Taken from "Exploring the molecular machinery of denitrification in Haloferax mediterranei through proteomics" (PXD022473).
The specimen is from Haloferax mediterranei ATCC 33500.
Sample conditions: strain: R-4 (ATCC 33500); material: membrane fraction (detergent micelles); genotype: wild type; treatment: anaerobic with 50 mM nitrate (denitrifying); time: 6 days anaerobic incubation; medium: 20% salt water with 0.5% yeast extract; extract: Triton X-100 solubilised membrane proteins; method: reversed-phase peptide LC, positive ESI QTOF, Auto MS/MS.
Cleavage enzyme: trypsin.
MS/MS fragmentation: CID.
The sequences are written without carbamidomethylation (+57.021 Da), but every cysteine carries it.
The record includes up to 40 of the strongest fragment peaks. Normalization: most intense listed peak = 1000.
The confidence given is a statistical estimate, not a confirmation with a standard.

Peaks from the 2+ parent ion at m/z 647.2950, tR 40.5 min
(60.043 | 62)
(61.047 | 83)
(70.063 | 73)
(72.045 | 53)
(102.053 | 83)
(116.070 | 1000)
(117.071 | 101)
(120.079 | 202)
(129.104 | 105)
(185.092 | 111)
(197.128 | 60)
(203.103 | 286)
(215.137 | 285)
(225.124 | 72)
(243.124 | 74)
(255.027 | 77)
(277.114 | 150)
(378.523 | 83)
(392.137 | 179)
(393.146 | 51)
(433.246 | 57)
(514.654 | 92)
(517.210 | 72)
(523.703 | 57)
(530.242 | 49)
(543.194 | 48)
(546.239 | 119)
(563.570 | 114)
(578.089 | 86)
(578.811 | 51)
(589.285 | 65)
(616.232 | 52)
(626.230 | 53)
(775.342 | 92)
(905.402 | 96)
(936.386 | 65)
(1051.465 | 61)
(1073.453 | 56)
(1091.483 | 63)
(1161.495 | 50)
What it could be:
1) EIFEDAKEESP (almost certain)
Modified residues: none; Molecular formula: C56H84N12O23; Error: -1.4 ppm; Matched intensity: 59%; Bond coverage: 5 of 10; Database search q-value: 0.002; Protein match: AAA family ATPase (aaa, I3R764); Protein positions: 273-283; Measured neutral mass: 1292.575 Da; Peptide ends: one end was not made by the enzyme
Fragment matches: y1 (116.070), y2 (203.103), y5 (589.285), y7 (775.342), y9 (1051.465), b9 (1091.483), b9++ (546.239), y2-H2O (185.092), b2-H2O (225.124), b10-NH3 (1161.495), a1 (102.053), a2 (215.137), imm. S (60.043), imm. P (70.063), imm. F (120.079), y1 iso1 (117.071)